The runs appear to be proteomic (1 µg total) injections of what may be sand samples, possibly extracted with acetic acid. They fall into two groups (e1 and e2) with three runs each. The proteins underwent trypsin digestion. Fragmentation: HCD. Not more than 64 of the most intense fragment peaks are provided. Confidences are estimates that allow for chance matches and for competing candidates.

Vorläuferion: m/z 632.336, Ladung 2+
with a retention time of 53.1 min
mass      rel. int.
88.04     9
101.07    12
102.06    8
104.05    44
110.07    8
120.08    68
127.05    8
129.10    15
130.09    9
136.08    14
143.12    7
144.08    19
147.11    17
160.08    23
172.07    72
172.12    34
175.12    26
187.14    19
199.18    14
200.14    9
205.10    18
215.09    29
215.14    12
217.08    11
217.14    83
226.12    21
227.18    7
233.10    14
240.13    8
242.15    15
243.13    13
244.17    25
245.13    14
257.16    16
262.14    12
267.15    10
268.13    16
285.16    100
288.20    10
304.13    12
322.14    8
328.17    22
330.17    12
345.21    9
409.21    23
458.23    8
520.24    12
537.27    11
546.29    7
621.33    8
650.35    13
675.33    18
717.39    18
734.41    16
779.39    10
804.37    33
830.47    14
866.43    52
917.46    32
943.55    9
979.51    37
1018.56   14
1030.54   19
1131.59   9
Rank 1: NGLISELQFDK
Match confidence: firm
Mods: none | Elemental formula: C56H90N14O19 | Share of listed intensity explained: 43% | Neutral mass: 1262.657 Da
Interpreted peaks:
88.04 → Imm-D
101.07 → Imm-Q
102.06 → Imm-E
120.08 → Imm-F
129.10 → y1-H2O
130.09 → y1-NH3
144.08 → a2
147.11 → y1
172.07 → b2
257.16 → a3
262.14 → y2
267.15 → b3-H2O
268.13 → b3-NH3
285.16 → b3
330.17 → int. ISE
409.21 → y3
458.23 → int. SELQ
520.24 → y4-NH3
537.27 → y4
650.35 → y5
779.39 → y6
866.43 → y7
979.51 → y8
Likely also present: MTLLEEELER (2+, m/z 631.82): y1 175.12, b2 233.10, y4 546.29, y5 675.33, y6 804.37, y7 917.46, y8 1030.54, y9 1131.59